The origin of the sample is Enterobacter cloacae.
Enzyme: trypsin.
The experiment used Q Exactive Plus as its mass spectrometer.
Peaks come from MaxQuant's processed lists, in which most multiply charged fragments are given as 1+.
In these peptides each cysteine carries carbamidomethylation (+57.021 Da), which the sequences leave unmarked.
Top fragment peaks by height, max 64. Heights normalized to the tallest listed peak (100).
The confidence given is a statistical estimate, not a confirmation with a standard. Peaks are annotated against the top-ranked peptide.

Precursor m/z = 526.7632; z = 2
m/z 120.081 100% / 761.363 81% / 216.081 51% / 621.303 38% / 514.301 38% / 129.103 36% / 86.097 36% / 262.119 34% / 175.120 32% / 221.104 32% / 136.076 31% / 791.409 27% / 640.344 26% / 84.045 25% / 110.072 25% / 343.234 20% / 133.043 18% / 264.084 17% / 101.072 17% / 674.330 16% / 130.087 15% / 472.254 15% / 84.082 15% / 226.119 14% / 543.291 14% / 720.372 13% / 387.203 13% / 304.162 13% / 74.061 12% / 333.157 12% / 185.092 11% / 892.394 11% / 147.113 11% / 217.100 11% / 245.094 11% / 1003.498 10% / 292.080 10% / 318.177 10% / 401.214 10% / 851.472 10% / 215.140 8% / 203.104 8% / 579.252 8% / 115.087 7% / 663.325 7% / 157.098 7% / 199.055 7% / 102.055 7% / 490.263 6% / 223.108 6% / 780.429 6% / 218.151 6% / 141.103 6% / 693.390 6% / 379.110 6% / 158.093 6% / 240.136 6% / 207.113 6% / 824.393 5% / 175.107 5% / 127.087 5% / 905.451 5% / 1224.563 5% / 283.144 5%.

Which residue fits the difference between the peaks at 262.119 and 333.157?
The peaks are 71.038 apart, matching alanine (A) with residue mass 71.037.

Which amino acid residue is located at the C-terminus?
Lysine, symbol K.

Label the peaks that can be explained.
mz,ion
147.113,y1
218.151,y2
490.263,y5
621.303,y6
720.372,y7
791.409,y8
905.451,y9
262.119,b2
333.157,b3
129.103,y1-H2O
130.087,y1-NH3
472.254,y5-H2O
387.203,y8-H2O(2+)
245.094,b2-NH3
84.082,K-NH3 immonium
120.081,F immonium

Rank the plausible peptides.
#1 FNAVMNSAAK | 99%

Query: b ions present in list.
b2 and b3.

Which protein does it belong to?
Bifunctional glucose-1-phosphatase/inositol phosphatase (agp, A0A7H8UID6), residues 404 to 413; number of other genes with the same peptide: 1.